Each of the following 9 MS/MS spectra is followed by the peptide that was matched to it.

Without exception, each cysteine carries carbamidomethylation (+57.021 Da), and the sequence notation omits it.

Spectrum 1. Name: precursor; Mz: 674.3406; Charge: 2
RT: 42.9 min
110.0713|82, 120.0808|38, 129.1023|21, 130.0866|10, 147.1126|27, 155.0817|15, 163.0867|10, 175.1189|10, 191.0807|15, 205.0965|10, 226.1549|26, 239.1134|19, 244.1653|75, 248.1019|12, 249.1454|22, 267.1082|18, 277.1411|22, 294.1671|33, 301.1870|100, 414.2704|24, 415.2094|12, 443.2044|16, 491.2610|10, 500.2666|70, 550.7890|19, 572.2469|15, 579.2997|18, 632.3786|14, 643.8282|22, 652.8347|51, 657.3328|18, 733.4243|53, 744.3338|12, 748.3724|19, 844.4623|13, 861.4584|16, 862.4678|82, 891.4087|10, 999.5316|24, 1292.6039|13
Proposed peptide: [Carbamyl]-FGTHETAFLGPK, probability 0.99
Mods: carbamylation on the N-terminus
Backbone bonds with an ion: 10 of 11
Precursor neutral mass: 1346.667 Da
Residues the ladder does not order: A7-F8
Ion assignments: 110.0713 immonium H, 120.0808 immonium F, 129.1023 y1-H2O, 130.0866 y1-NH3, 147.1126 y1, 155.0817 GP internal, 163.0867 a1, 191.0807 b1, 226.1549 y2-H2O, 239.1134 TH internal, 244.1653 y2, 248.1019 b2, 267.1082 HE internal, 301.1870 y3, 414.2704 y4, 491.2610 y9-H2O^2, 500.2666 y9^2, 550.7890 y10^2, 579.2997 y11^2, 632.3786 y6, 733.4243 y7, 844.4623 y8-H2O, 862.4678 y8, 999.5316 y9

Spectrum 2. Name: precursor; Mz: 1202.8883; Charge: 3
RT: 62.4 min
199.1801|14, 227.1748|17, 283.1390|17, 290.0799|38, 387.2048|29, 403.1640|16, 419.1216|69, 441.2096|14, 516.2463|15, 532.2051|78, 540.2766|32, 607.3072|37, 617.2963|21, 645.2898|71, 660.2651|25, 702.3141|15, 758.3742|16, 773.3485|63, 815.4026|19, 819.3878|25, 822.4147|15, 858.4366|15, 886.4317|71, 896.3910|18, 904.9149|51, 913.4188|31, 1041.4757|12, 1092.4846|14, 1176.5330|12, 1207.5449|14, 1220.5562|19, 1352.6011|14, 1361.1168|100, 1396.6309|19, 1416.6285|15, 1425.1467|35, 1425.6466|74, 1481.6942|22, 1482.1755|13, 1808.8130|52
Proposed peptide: ILCEELGAPANSAVNCVPLEDFGGHHPDPNLTY, probability 0.90
Mods: only the fixed ones
Backbone bonds with an ion: 12 of 32
Precursor neutral mass: 3605.643 Da
Residues the ladder does not order: P9-S12, A13-V17, P18-F22, G23-H26, P27-D28, P29-Y33
Ion assignments: 199.1801 a2, 227.1748 b2, 283.1390 PAN internal, 290.0799 CE internal, 387.2048 b3, 403.1640 LCE internal, 419.1216 CEE internal, 441.2096 PANSA internal, 516.2463 b4, 532.2051 LCEE internal, 540.2766 PANSAV internal, 607.3072 y5, 617.2963 a5, 645.2898 b5, 758.3742 b6, 815.4026 b7, 819.3878 y7, 858.4366 a8, 886.4317 b8, 904.9149 y16^2, 1176.5330 y21^2, 1207.5449 y11, 1352.6011 y25-NH3^2, 1361.1168 y25^2, 1396.6309 y26^2, 1416.6285 y27-NH3^2, 1425.1467 y27^2, 1425.6466 y27^2 13C, 1481.6942 y28^2, 1808.8130 y16

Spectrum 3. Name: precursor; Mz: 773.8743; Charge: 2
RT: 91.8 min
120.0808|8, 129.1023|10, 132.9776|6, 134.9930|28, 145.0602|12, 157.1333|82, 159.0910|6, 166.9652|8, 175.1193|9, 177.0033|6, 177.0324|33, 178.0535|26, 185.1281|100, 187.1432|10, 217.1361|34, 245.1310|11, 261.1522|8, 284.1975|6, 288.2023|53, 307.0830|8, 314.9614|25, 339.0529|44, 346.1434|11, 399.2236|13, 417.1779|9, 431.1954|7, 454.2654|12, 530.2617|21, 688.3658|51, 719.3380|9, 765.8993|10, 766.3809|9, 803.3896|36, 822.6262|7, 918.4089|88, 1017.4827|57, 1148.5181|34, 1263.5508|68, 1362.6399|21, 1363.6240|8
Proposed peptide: ALVDMVN[Deamidated]DGVEDLR, probability 0.99
Mods: deamidation on N7
Backbone bonds with an ion: 9 of 13
Precursor neutral mass: 1545.734 Da
Residues the ladder does not order: A1-L2, G9-D12
Ion assignments: 157.1333 a2, 175.1193 y1, 185.1281 b2, 284.1975 b3, 288.2023 y2, 346.1434 VDM internal, 399.2236 b4, 530.2617 b5, 688.3658 y6, 803.3896 y7, 918.4089 y8, 1017.4827 y9, 1148.5181 y10, 1263.5508 y11, 1362.6399 y12

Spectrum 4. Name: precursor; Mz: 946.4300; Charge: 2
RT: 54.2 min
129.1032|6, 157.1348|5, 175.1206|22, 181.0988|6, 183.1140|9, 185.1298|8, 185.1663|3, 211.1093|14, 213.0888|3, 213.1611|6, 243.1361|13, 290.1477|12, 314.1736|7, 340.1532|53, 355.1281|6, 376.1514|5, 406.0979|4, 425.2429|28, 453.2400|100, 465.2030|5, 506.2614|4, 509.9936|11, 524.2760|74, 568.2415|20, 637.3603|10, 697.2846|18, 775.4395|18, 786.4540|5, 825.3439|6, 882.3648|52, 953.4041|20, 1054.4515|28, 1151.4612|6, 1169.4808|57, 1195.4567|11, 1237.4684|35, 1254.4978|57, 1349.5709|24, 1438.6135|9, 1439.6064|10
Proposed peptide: YLLGLYDTAGQEDYDR, probability 0.90
Mods: none
Backbone bonds with an ion: 9 of 15
Precursor neutral mass: 1890.845 Da
Residues the ladder does not order: Y1-Y6, D13-Y14
Ion assignments: 175.1206 y1, 290.1477 y2, 568.2415 y4, 697.2846 y5, 825.3439 y6, 882.3648 y7, 953.4041 y8, 1054.4515 y9, 1151.4612 y10-H2O, 1169.4808 y10

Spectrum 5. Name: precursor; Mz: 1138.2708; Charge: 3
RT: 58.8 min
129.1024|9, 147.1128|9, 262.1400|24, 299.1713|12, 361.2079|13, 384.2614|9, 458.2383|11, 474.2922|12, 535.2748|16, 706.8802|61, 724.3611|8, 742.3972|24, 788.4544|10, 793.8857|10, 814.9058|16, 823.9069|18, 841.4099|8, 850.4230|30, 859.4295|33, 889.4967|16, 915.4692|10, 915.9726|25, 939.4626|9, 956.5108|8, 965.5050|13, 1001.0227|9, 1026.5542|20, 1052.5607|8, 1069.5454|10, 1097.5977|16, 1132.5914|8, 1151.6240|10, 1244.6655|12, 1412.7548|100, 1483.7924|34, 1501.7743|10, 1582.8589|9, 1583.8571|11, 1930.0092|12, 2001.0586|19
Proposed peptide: ALGGLGSGFASNREELSALVAPAFAHTSQVLVDK, probability 0.90
Mods: none
Backbone bonds with an ion: 15 of 33
Precursor neutral mass: 3411.791 Da
Residues the ladder does not order: A1-G4, L5-S17, P22-A23, S28-V30
Ion assignments: 129.1024 y1-H2O, 147.1128 y1, 262.1400 y2, 299.1713 b4, 361.2079 y3, 474.2922 y4, 706.8802 y13^2, 742.3972 y14^2, 788.4544 y7, 814.9058 b17-H2O^2, 823.9069 b17^2, 850.4230 b18-H2O^2, 859.4295 b18^2, 889.4967 y8, 915.9726 b19^2, 965.5050 b20^2, 1001.0227 b21^2, 1026.5542 y9, 1097.5977 y10, 1132.5914 parent-NH3^3, 1244.6655 y11, 1412.7548 y13, 1483.7924 y14, 1582.8589 y15, 1583.8571 y15 13C, 1930.0092 b20

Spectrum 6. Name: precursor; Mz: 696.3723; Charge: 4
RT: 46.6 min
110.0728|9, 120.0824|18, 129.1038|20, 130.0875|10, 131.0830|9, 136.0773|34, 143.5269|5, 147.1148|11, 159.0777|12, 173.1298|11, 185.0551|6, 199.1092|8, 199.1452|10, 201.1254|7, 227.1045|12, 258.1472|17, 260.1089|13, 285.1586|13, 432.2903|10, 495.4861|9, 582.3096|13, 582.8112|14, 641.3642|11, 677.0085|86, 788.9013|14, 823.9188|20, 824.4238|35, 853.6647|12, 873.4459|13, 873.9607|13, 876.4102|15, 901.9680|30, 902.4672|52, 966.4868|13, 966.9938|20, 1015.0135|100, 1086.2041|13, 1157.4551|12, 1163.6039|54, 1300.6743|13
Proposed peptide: SAVVVQGLPEGVAFQHPENYDLATLK, probability 0.90
Mods: none
Backbone bonds with an ion: 12 of 25
Precursor neutral mass: 2781.460 Da
Residues the ladder does not order: S1-A2, V4-G7, A13-Q15, P17-L22, A23-L25
Ion assignments: 110.0728 immonium H, 120.0824 immonium F, 129.1038 y1-H2O, 130.0875 y1-NH3, 131.0830 a2, 136.0773 immonium Y, 147.1148 y1, 159.0777 b2, 199.1092 PE-CO internal, 199.1452 VV internal, 227.1045 PE internal, 258.1472 b3, 285.1586 VQG internal, 432.2903 y4, 582.3096 y10^2, 582.8112 y10^2 13C, 641.3642 b7, 677.0085 y18^3, 823.9188 y14^2, 824.4238 y14^2 13C, 873.4459 y15^2, 901.9680 y16^2, 902.4672 y16^2 13C, 966.4868 y17^2, 966.9938 y17^2 13C, 1015.0135 y18^2, 1163.6039 y10, 1300.6743 y11

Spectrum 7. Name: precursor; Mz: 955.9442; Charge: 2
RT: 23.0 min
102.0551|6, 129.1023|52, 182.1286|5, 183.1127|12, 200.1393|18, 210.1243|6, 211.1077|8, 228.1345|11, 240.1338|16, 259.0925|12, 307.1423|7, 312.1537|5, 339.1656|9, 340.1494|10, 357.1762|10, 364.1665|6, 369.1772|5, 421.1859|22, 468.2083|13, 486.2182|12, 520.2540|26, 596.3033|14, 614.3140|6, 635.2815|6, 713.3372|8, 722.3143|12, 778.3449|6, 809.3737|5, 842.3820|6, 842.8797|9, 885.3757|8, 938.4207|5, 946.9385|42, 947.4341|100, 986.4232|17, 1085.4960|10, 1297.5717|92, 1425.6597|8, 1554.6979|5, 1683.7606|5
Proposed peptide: QVEEKPDVTYSDVGGCK, probability 0.99
Mods: only the fixed ones
Backbone bonds with an ion: 13 of 16
Precursor neutral mass: 1909.874 Da
Residues the ladder does not order: Q1-V2, P6-D7, C16-K17
Ion assignments: 102.0551 immonium E, 129.1023 y1-H2O, 200.1393 a2, 210.1243 b2-H2O, 211.1077 b2-NH3, 228.1345 b2, 259.0925 EE internal, 307.1423 y2, 312.1537 PDV internal, 339.1656 b3-H2O, 340.1494 b3-NH3, 357.1762 b3, 364.1665 y3, 421.1859 y4, 468.2083 b4-H2O, 486.2182 b4, 520.2540 y5, 596.3033 b5-H2O, 614.3140 b5, 635.2815 y6, 713.3372 y13^2, 722.3143 y7, 809.3737 b7-NH3, 842.3820 y15^2, 842.8797 y15^2 13C, 885.3757 y8, 946.9385 parent-H2O^2, 947.4341 parent-NH3^2, 986.4232 y9, 1085.4960 y10, 1297.5717 y12, 1425.6597 y13, 1554.6979 y14, 1683.7606 y15

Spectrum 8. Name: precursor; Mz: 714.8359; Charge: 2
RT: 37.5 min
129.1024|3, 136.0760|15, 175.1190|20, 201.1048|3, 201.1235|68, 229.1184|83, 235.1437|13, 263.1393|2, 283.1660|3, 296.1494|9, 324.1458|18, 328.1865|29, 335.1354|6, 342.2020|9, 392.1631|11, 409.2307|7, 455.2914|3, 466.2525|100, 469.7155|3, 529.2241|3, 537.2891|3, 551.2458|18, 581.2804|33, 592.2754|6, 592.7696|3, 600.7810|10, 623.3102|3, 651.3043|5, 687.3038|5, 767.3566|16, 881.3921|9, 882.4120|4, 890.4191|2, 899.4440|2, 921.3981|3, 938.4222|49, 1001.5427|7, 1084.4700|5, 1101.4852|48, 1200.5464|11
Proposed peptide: DIVYGNWN[Deamidated]GPHR, probability 0.99
Mods: deamidation on N8
Backbone bonds with an ion: 8 of 11
Precursor neutral mass: 1427.657 Da
Residues the ladder does not order: D1-I2, G5-N6, P10-H11
Ion assignments: 136.0760 immonium Y, 175.1190 y1, 201.1235 a2, 229.1184 b2, 235.1437 VY-CO internal, 263.1393 VY internal, 328.1865 b3, 335.1354 YGN internal, 409.2307 y3, 466.2525 y4, 469.7155 y8^2, 551.2458 y9^2, 581.2804 y5, 600.7810 y10^2, 767.3566 y6, 921.3981 y8-NH3, 938.4222 y8, 1101.4852 y9, 1200.5464 y10

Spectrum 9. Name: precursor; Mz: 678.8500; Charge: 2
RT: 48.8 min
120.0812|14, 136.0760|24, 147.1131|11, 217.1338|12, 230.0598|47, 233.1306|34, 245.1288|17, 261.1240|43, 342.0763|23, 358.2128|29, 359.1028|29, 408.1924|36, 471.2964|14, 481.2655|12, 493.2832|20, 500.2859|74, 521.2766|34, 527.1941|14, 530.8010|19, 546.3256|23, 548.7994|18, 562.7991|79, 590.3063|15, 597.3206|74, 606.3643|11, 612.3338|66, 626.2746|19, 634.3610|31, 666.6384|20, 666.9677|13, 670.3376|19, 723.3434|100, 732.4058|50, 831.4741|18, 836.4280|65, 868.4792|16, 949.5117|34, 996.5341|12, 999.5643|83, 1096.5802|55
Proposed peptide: YPFILPHQQVD, probability 0.99
Mods: none
Backbone bonds with an ion: 9 of 10
Precursor neutral mass: 1355.685 Da
Residues the ladder does not order: P6-H7
Ion assignments: 120.0812 immonium F, 136.0760 immonium Y, 217.1338 PF-CO internal, 233.1306 a2, 245.1288 PF internal, 261.1240 b2, 358.2128 PFI internal, 408.1924 b3, 471.2964 PFIL internal, 493.2832 a4, 521.2766 b4, 548.7994 y9^2, 562.7991 b9^2, 590.3063 PHQQV internal, 597.3206 y10^2, 606.3643 a5, 612.3338 b10^2, 634.3610 b5, 670.3376 parent-NH3^2, 723.3434 y6, 836.4280 y7, 868.4792 b7, 949.5117 y8, 996.5341 b8, 1096.5802 y9

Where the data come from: The sample material stems from Homo sapiens. Fragment ions were generated by HCD.